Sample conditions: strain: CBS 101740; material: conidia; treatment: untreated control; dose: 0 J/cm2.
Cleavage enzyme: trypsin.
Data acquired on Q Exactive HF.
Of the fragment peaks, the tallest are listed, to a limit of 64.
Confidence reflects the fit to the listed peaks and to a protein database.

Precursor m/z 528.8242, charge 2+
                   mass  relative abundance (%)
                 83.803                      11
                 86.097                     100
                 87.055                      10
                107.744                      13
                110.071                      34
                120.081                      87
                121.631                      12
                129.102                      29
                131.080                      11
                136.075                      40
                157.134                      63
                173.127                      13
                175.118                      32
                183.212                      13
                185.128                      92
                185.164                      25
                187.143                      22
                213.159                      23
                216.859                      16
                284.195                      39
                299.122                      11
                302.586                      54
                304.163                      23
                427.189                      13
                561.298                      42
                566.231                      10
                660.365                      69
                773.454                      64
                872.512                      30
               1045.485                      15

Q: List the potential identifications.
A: {"ALVIVADSIR": "high, 99%"}

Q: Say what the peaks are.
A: 175.118 = y1, 561.298 = y5, 660.365 = y6, 773.454 = y7, 872.512 = y8, 185.128 = b2, 284.195 = b3, 157.134 = a2, 185.164 = int LV-CO, 213.159 = int LV, 86.097 = immonium L/I

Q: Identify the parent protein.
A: Aminopeptidase (ASPBRDRAFT_45582, A0A1L9UCC8), residues 944 to 953.

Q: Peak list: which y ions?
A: y1, y5, y6, y7 and y8.

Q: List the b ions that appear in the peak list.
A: b2 and b3.

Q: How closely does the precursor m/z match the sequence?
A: Against the calculated m/z of 528.8242, the error is 0.0 ppm.